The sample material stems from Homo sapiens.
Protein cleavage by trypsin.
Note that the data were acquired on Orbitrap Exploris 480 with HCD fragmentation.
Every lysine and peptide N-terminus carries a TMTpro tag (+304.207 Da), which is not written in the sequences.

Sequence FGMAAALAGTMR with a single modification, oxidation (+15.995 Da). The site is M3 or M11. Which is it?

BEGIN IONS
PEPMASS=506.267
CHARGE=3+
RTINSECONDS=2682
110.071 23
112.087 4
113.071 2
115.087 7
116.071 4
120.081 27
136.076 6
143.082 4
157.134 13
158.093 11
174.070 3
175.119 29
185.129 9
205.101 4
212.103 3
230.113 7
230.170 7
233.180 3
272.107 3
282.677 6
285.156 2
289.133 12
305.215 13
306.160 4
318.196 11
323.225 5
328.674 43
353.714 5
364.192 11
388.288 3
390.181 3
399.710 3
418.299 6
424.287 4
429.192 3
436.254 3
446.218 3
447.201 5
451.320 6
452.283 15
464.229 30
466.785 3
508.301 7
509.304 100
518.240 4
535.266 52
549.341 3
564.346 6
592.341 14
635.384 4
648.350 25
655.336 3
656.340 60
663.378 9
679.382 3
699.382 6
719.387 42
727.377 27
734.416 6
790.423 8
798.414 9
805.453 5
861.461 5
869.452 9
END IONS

The ions y5 at 535.266, b3 at 656.340 and y7 at 719.387 fit M3 and not M11. Modification site M3, peptide FGM[Oxidation]AAALAGTMR.

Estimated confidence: 99%
Peaks accounted for:
175.119 y1
306.160 y2
464.229 y4
535.266 y5
648.350 y6
719.387 y7
790.423 y8
861.461 y9
452.283 b1
509.304 b2
656.340 b3
727.377 b4
798.414 b5
869.452 b6
158.093 y1-NH3
289.133 y2-NH3
390.181 y3-NH3
446.218 y4-H2O
447.201 y4-NH3
518.240 y5-NH3
592.341 b3-CH4SO
663.378 b4-CH4SO
734.416 b5-CH4SO
805.453 b6-CH4SO
424.287 a1
699.382 a4
115.087 internal AA-CO
143.082 internal AA
157.134 internal AL-CO
185.129 internal AL
212.103 internal AGT-H2O
230.113 internal AGT
112.087 imm. R-NH3
120.081 imm. F
305.215 cleaved tag